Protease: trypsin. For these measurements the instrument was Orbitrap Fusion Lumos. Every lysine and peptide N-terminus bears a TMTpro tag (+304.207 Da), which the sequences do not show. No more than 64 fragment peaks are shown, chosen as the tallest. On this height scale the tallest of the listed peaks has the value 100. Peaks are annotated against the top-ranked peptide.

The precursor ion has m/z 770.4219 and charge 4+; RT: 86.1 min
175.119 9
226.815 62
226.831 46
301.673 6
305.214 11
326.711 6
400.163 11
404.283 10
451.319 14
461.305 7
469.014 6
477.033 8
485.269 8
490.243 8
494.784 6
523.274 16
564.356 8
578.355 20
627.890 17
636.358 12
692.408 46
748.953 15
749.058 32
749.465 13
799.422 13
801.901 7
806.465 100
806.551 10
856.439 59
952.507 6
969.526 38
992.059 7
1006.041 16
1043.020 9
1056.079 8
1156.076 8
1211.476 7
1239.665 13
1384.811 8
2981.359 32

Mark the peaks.
ion	m/z
y1	175.119
y5	523.274
y6	636.358
y7	799.422
y8	856.439
y9	969.526
y9(2+)	485.269
y12	1239.665
b1	404.283
b2	461.305
b5(2+)	578.355
b6(2+)	627.890
b7(2+)	692.408
b8(2+)	748.953
b9(2+)	806.465
b13(2+)	1006.041
y9-17	952.507
int PMGN	400.163
cleaved tag	305.214

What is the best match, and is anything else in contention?
VGFDKVEIDPMGNVLGYIGHGPR
Chance of being right: 99%

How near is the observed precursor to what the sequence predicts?
The m/z should be 770.4227 in theory, so the error is -1.1 ppm.

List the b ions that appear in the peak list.
b1, b2, b5, b6, b7, b8, b9 and b13.